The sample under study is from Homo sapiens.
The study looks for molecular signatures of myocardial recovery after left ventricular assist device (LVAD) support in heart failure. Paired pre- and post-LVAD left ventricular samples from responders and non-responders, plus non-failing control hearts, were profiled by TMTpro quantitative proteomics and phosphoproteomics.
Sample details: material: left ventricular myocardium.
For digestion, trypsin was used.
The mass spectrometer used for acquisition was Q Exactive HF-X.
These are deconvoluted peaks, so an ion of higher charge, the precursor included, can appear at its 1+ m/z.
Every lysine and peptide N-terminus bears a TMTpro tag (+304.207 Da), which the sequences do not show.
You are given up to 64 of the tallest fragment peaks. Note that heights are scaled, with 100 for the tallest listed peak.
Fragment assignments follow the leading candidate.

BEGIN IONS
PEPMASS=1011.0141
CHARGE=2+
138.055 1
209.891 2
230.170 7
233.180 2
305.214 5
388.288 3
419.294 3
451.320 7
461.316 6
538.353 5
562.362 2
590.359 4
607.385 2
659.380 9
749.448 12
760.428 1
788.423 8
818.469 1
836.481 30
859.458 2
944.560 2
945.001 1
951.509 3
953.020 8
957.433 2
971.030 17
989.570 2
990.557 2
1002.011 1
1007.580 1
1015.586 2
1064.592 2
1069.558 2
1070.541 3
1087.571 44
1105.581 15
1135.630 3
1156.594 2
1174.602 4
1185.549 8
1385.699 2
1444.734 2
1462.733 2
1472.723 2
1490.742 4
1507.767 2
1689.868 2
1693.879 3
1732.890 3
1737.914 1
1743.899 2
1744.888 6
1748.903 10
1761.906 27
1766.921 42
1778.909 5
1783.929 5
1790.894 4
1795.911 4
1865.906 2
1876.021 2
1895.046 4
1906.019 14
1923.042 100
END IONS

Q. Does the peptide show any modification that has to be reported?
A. Yes, it is modified: phosphorylation on S3.

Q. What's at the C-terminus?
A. Lysine (K)

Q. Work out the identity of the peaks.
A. 451.320 [y1+], 538.353 [y2+], 749.448 [y4+], 836.481 [y5+], 951.509 [y6+], 1064.592 [y7+], 1135.630 [y8+], 461.316 [b1+], 590.359 [b2+], 957.433 [b5+], 1185.549 [b7+], 818.469 [y5-H2O+], 1462.733 [y11-H3PO4+], 659.380 [b3-H3PO4+], 788.423 [b4-H3PO4+], 859.458 [b5-H3PO4+], 1087.571 [b7-H3PO4+], 1174.602 [b8-H3PO4+], 1385.699 [b10-H3PO4+], 1472.723 [b11-H3PO4+], 562.362 [a2+], 1002.011 [p-H2O++], 305.214 [intact tag]

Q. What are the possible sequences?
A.
#1 RES(+79.97)EALDSPNSK (confident, 99%)

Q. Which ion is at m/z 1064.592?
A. m/z 1064.592 is identified as y7+, representing the last 7 residues (LDSPNSK), charge 1+.